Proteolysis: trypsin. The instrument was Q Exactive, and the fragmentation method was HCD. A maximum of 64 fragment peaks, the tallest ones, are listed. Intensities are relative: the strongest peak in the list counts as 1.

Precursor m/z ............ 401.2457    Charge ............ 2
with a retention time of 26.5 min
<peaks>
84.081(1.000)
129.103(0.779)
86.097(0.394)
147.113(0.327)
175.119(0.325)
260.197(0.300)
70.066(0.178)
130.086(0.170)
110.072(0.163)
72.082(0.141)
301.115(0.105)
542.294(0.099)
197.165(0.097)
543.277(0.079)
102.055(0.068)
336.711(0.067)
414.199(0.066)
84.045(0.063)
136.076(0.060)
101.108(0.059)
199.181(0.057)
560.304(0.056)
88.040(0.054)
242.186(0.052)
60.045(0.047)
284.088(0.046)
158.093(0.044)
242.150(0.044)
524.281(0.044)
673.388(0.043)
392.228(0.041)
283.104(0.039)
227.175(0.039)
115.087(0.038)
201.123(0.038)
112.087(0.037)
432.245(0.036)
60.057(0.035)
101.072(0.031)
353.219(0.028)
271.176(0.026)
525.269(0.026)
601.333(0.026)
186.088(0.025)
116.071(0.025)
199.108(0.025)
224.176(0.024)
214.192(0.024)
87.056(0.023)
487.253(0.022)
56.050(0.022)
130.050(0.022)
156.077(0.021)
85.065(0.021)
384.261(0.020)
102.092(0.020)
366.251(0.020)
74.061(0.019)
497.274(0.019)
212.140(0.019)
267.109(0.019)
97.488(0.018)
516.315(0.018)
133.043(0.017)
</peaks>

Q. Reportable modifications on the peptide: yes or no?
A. None.

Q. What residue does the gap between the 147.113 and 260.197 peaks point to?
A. They sit 113.084 apart, and that matches leucine or isoleucine (L/I) (residue mass 113.084).

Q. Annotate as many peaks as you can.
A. {"imm K-NH3": 84.081, "y_1-H2O": 129.103, "imm L/I": 86.097, "y_1": 147.113, "y_2": 260.197, "y_1-NH3": 130.086, "internal-QGD": 301.115, "b_5": 542.294, "y_5-NH3": 543.277, "internal-LQGD": 414.199, "imm Q-NH3": 84.045, "a_1": 101.108, "y_5": 560.304, "imm D": 88.040, "b_2": 242.186, "b_5-H2O": 524.281, "y_6": 673.388, "y_4": 432.245, "imm Q": 101.072, "b_3-NH3": 353.219, "b_5-NH3": 525.269, "b_2-H2O": 224.176, "a_2": 214.192}

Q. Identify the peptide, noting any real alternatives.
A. KLQGDLK
Chance of being right: 95%